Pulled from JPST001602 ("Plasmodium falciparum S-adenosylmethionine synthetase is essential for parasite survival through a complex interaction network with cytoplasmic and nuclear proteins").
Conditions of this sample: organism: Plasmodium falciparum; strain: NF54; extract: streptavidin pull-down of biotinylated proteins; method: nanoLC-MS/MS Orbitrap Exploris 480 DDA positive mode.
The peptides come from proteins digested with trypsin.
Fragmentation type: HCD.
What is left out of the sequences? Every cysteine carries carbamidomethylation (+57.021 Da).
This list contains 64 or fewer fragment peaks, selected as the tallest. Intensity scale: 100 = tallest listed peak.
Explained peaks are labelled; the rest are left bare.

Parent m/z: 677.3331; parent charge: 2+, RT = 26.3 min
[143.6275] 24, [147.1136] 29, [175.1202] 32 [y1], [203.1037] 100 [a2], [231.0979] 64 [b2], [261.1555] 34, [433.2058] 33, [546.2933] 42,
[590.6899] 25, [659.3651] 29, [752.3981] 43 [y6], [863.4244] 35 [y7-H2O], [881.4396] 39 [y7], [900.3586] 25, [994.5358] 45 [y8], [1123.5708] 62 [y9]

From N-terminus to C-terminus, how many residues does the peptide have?
Peptide length = 11 residues.

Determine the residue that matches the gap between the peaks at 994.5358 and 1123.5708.
For a gap of 129.0350, the match is glutamate (E), with residue mass 129.0426.

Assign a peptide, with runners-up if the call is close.
1) TEELEDVYISR | 0.99

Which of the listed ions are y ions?
y1, y6, y7, y8 and y9.

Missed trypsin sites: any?
There are none.